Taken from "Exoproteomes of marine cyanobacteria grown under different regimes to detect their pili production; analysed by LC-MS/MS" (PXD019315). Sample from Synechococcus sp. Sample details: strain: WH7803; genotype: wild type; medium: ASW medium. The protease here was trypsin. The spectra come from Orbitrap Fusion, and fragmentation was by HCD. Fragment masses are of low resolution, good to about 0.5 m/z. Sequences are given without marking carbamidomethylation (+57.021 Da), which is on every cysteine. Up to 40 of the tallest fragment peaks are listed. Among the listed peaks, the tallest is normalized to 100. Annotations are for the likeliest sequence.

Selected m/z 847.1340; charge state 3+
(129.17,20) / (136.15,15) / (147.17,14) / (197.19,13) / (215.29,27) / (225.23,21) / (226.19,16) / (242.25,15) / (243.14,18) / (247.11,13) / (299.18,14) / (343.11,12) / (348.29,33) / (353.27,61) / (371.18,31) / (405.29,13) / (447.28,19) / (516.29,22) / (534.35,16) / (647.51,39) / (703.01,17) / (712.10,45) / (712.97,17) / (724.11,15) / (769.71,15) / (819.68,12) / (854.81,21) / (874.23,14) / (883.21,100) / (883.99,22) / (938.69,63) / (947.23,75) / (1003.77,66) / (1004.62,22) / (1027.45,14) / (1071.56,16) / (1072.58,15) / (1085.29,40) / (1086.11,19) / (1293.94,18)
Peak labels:
m/z 883.21: y18^2+
m/z 947.23: y19^2+
m/z 1003.77: y20^2+
m/z 353.27: b3-18
m/z 712.10: y14^2+
m/z 1085.29: y21^2+
m/z 647.51: b5 or y13^2+
m/z 348.29: y4
m/z 371.18: b3
m/z 215.29: a2
m/z 516.29: b4-18
m/z 225.23: b2-18
m/z 854.81: y17^2+
m/z 129.17: y1-18
m/z 447.28: y5
m/z 1293.94: y13
m/z 243.14: b2
m/z 703.01: y14-18^2+
m/z 534.35: b4
m/z 136.15: Y immonium
m/z 724.11: y21^3+
m/z 769.71: y15^2+ or b22^3+
m/z 874.23: y18-18^2+
m/z 147.17: y1
Call: ELQYLQGAVDEPKRPLAAIVGGSK
Posterior probability: 99%
Formula: C113H187N31O35
Theoretical neutral mass: 2538.3806 Da
Intensity explained: 72%
Backbone bonds with an ion: 11 of 23
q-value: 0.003